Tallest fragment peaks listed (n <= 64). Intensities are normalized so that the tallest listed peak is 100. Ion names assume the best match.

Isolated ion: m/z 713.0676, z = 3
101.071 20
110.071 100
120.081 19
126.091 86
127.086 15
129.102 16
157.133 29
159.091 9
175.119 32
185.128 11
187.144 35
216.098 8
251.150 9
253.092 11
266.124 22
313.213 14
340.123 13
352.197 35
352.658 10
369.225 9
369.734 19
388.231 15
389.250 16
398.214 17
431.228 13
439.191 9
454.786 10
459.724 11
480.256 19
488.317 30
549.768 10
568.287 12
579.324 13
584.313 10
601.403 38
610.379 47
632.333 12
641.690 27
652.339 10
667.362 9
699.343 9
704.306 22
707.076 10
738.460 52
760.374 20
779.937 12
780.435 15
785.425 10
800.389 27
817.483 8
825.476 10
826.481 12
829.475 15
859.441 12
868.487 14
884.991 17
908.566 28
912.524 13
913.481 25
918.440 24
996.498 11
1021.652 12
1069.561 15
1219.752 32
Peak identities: 175.12: y1 +R, 389.25: y3 +TL, 488.32: y4 +V, 601.40: y5 +L, 738.46: y6 +H, 369.73: y6 2+, 908.57: y7 +K[Acetyl], 454.79: y7 2+, 1021.65: y8 +L, 1219.75: y10 +PT, 610.38: y10 2+, 779.94: y13 2+ +SHD, 829.48: y14 2+ +V, 641.69: y16 3+ +HQ, 352.20: b3 +TLH, 480.26: b4 +Q, 579.32: b5 +V, 918.44: b8 +SHD, 459.72: b8 2+, 884.99: y15-NH3 2+, 549.77: b10-H2O 2+, 187.14: a2, 251.15: int. LH, 253.09: int. HD, 266.12: int. HQ, 340.12: int. SHD, 439.19: int. VSHD, 101.07: imm(Q), 110.07: imm(H), 126.09: imm(K(ac)-NH3), 780.44: y13 2+ isotope
Peptide matches:
- TLHQVSHDPTLK[Acetyl]HLVTLR - confident, 99%
Mods: acetylation on K12
Cleavages seen: 12 of 17
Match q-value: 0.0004
Source protein: Proteasome accessory factor PafA2 (SCO1647, O87595)
Position in protein: 280-297
Taxon: Streptomyces coelicolor
Stretches of unproven order: T1-L2, S6-D8, P9-T10, T16-L17

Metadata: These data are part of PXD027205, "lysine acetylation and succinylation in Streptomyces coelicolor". The sample comes from Streptomyces coelicolor. The study maps lysine acetylation and succinylation in Streptomyces coelicolor and tests how deleting the sirtuin-type deacylases CobB1 and CobB2 changes them. Wild type was profiled for the acetylome, and wild type, ∆SccobB1 and ∆SccobB2 were quantified in three biological replicates after antibody enrichment of acetylated or succinylated peptides. Conditions of this sample: strain: M145; material: mycelium cells; medium: TSB with 50 mM glucose; time: log phase, 2 days. Digested with trypsin. Which instrument and fragmentation? Q Exactive HF-X and HCD.